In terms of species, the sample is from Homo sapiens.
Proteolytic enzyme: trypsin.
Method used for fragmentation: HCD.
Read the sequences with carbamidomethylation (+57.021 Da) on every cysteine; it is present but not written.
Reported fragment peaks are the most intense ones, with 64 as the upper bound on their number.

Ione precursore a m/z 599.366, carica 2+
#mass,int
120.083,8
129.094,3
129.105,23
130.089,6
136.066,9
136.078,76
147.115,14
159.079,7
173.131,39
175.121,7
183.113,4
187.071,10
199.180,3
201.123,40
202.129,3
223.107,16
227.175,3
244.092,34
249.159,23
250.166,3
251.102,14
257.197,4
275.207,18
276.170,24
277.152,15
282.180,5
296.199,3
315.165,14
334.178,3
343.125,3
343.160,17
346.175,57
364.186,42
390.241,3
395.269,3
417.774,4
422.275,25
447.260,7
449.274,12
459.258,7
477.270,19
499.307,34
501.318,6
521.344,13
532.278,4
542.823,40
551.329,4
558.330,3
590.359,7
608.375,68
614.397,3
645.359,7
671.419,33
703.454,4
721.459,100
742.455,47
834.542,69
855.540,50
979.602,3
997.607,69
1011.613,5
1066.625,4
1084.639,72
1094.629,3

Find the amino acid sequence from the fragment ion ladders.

Precursor (2+) at m/z 599.366: neutral mass 1196.717 Da.

From the C-terminus, the y series, with water plus one proton (19.018) as its origin:
y1 147.115: +128.097 = K
y2 275.207: +128.092 = K
y3 422.275: +147.068 = F
y4 521.344: +99.069 = V
y5 608.375: +87.031 = S
y6 721.459: +113.084 = L/I
y7 834.542: +113.083 = L/I
y8 997.607: +163.065 = Y
y9 1084.639: +87.032 = S
The whole peptide (MH+) lies 113.09 above the last y ion, matching L/I

b series (read from the N-terminus; start 1.007, a proton):
b2 201.123: +200.116 = possibly L/I + S, or T + V
b3 364.186: +163.063 = Y
b4 477.270: +113.084 = L/I
b5 590.359: +113.089 = L/I

The match is ISYLLSVFKK (calculated mass 1196.717 Da). The steps do not tell L from I, so the letters chosen there are not shown by the ladders.

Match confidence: confident
Labelled peaks:
130.089  y1-NH3
136.078  Imm-Y
147.115  y1
173.131  a2
183.113  b2-H2O
199.180  int LL-CO
201.123  b2
223.107  int SY-CO
227.175  int LL
249.159  int YL-CO
251.102  int SY
257.197  y2-H2O
275.207  y2
276.170  int FK
277.152  int YL
334.178  int SVF
346.175  b3-H2O
364.186  b3
390.241  int YLL
417.774  y7++
422.275  y3
447.260  int LSVF
449.274  a4
459.258  b4-H2O
477.270  b4
499.307  y8++
521.344  y4
542.823  y9++
590.359  b5
608.375  y5
703.454  y6-H2O
721.459  y6
834.542  y7
979.602  y8-H2O
997.607  y8
1066.625  y9-H2O
1084.639  y9